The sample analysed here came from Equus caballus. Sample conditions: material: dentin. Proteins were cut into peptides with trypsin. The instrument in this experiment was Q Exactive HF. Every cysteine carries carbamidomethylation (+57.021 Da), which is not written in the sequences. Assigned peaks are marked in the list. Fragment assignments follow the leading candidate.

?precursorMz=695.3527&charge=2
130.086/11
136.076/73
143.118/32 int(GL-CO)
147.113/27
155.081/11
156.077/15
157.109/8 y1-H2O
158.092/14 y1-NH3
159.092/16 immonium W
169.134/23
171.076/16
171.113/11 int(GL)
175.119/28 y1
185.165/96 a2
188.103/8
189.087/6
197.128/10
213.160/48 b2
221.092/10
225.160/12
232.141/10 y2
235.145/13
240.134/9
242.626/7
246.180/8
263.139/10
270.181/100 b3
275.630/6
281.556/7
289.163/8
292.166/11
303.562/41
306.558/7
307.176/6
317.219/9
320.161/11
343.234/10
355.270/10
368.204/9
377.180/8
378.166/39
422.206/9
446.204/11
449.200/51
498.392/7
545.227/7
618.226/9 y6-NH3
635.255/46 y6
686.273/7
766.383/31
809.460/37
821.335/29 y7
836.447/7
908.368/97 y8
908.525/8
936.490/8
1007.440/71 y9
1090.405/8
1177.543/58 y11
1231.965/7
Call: LVGLVSWGEGCGR (99%)
Modifications: only the fixed ones | Elemental formula: C60H96N18O18S | Calculated mass: 1388.6871 Da | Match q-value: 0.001 | Protein's organism: Equus caballus | Precursor neutral mass: 1388.691 Da